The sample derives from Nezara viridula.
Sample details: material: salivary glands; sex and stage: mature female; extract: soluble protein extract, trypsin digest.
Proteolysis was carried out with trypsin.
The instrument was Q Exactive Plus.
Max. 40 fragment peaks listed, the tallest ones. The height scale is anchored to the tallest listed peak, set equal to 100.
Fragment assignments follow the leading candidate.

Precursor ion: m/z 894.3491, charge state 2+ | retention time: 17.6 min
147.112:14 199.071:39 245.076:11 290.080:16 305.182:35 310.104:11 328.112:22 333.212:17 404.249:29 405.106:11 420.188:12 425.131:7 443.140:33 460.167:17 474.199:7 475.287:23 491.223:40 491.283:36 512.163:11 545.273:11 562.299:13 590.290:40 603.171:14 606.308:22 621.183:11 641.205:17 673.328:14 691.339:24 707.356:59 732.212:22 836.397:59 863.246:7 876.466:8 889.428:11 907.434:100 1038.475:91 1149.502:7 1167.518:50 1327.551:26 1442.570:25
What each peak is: 147.112 = y1+, 333.212 = y3+, 491.283 = y5+, 606.308 = y6+, 707.356 = y7+, 836.397 = y8+, 907.434 = y9+, 1038.475 = y10+, 1167.518 = y11+, 1327.551 = y12+, 1442.570 = y13+, 621.183 = b5+, 889.428 = y9-H2O+, 1149.502 = y11-H2O+, 199.071 = b2-H2O+, 328.112 = b3-H2O+, 443.140 = b4-H2O+, 603.171 = b5-H2O+, 732.212 = b6-H2O+, 863.246 = b7-H2O+, 245.076 = int. ED, 290.080 = int. C[Carbamidomethyl]E, 405.106 = int. EDC[Carbamidomethyl]
Putative peptide: ESEDC[Carbamidomethyl]EMAETN[Deamidated]GTSVK (high, 99%)
Calculated mass: 1786.6873 Da
Error: -2.1 ppm
Explained intensity: 69%
Backbone bonds with an ion: 11 of 15
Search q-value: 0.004
Protein: Uncharacterized protein (NEZAVI_LOCUS235, A0A9P0GWJ9)
Protein's organism: Nezara viridula
Observed mass: 1786.684 Da
Order not shown by the fragments: E1-E3, G12-T13, S14-V15